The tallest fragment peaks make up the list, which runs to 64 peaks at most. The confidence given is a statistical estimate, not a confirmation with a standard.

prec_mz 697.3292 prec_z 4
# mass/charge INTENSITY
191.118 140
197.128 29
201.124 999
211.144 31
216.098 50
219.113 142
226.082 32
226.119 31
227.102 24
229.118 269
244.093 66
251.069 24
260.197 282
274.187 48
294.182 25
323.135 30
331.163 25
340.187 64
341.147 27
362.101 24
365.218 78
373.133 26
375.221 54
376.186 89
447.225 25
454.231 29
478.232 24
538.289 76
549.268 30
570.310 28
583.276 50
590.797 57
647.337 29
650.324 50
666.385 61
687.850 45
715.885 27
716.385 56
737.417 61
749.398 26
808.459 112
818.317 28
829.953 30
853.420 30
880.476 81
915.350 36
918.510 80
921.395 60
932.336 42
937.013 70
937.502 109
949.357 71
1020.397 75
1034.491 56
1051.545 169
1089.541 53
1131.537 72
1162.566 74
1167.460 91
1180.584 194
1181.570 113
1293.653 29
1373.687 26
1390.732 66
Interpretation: DIFAMDDKSENEPIENEAAKYDLK isolated at M+1, fairly confident, 90%
Molecular formula: C120H185N29O45S | Monoisotopic mass: 2784.2800 Da | Share of listed intensity explained: 70% | Protein: Succinate--CoA ligase [GDP-forming] subunit beta, mitochondrial (SUCLG2, Q96I99) | Position in protein: 272-295 | Taxon: Homo sapiens | Measured neutral mass: 2785.288 Da (M+1 peak)
Labelled peaks: int FA-CO at 191.118 | a2 at 201.124 | int PI at 211.144 | int EN-CO at 216.098 | int FA at 219.113 | int EN-H2O at 226.082 | int EP at 227.102 | b2 at 229.118 | int EN at 244.093 | y2 at 260.197 | int NEP-H2O at 323.135 | int DKS at 331.163 | int EPI at 340.187 | int NEP at 341.147 | int MDD at 362.101 | y3 at 375.221 | b3 at 376.186 | b4 at 447.225 | int NEPI at 454.231 | int AKYD at 478.232 | y4 at 538.289 | int PIENE at 583.276 | y10++ at 590.797 | y11++ at 647.337 | y5 at 666.385 | y6 at 737.417 | y7 at 808.459 | y8 at 937.502 | y9 at 1051.545 | y10-H2O at 1162.566 | y10 at 1180.584 | y11 at 1293.653 | y12-NH3 at 1373.687 | y12 at 1390.732

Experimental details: The biological source of the sample is Homo sapiens. Conditions of this sample: material: colon mucosa biopsy; clinical group: rheumatoid arthritis, gastrointestinal healthy; method: label-free LC-MS/MS, Q Exactive Plus, positive DDA. Digestion enzyme: trypsin. For these spectra the fragmentation method was HCD.